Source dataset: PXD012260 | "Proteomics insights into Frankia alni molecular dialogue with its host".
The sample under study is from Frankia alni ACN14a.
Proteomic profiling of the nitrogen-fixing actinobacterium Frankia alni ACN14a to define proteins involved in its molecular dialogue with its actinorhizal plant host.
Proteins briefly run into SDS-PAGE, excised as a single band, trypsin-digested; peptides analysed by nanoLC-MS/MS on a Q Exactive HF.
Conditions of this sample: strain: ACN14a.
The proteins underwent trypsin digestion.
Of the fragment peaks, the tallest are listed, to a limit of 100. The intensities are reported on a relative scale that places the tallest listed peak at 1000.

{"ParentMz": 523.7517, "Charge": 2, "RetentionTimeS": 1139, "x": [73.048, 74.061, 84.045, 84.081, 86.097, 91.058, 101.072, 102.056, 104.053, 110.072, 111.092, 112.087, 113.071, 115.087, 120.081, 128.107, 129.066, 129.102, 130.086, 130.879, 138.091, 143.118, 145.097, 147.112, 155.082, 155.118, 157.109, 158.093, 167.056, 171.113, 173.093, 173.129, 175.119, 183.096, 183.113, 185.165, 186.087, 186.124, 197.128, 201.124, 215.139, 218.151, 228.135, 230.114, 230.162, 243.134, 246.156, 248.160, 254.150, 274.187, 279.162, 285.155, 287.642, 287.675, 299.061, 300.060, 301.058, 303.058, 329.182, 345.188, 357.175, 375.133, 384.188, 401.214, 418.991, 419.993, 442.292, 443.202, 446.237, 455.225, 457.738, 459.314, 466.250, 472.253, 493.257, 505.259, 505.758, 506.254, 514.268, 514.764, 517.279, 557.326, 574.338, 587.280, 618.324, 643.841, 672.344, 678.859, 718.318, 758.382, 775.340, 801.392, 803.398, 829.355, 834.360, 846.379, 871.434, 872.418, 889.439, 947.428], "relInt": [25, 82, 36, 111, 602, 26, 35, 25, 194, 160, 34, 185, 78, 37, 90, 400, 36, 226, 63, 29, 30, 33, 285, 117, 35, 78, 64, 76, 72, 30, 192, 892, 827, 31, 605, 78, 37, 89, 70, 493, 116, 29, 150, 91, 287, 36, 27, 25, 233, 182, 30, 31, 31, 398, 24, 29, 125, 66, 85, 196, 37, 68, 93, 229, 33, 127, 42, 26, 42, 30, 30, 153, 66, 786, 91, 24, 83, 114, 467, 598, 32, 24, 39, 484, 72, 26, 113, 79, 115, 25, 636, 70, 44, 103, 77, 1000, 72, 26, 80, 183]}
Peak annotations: y1 +R 175.119; y3 +PE 401.214; y4 +A 472.253; y5 +D 587.280; y6 +M 718.318; y7 +G 775.340; y8 +A 846.379; y9 +T 947.428; b2 +VT 201.124; b4 +AG 329.182; y1-H2O 157.109; y1-NH3 158.093; y3-NH3 384.188; y4-NH3 455.225; y8-NH3 829.355; b2-H2O 183.113; b3-H2O 254.150; a2 173.129; int. AG-CO 101.072; int. AG 129.066; int. TA-CO 145.097; int. TA-H2O 155.082; int. TA 173.093; int. TAG 230.114; int. AGMD 375.133; imm. T 74.061; imm. E-H2O 84.045; imm. E 102.056; imm. M 104.053; imm. R-NH3 112.087
Putative peptide: VTAGMDAPER
Confidence: very strong, 99%
Mods: none
Error: +2.5 ppm
Matched intensity: 54%
Cleavages seen: 8 of 9
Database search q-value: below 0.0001
Species: Frankia alni
Order not fixed by the main ion series: P8-E9